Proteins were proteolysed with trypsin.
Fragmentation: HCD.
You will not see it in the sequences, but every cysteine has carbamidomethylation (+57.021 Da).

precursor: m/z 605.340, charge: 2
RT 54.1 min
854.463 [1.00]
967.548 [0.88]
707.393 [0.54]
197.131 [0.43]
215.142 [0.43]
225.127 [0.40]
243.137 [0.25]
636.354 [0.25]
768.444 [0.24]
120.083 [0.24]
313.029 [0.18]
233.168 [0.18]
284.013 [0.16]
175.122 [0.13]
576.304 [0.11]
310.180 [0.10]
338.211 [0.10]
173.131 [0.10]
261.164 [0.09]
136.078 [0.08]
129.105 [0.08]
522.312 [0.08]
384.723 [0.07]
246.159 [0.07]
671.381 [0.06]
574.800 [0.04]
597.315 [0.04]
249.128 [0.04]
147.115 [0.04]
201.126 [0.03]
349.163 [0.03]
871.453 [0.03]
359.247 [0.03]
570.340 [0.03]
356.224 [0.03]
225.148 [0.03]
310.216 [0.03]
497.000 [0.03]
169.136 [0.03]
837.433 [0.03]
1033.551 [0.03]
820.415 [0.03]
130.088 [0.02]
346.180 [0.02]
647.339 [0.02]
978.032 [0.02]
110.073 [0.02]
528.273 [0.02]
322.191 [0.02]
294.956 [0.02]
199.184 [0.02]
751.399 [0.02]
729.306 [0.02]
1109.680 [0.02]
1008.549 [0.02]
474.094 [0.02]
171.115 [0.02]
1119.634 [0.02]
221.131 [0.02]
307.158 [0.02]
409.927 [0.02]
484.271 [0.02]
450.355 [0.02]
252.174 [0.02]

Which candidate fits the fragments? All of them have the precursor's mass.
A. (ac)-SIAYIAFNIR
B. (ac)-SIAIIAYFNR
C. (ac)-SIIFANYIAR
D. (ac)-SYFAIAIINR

Select C ((ac)-SIIFANYIAR).

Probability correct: 99%
What each peak is: y1+ (175.122), y2+ (246.159), y3+ (359.247), y4+ (522.312), y5+ (636.354), y6+ (707.393), y7+ (854.463), y8+ (967.548), b2+ (243.137), b3+ (356.224), y7-NH3+ (837.433), b2-H2O+ (225.127), b3-H2O+ (338.211), a2+ (215.142), int(IF-CO) (233.168), int(IF) (261.164), imm F (120.083), imm Y (136.078)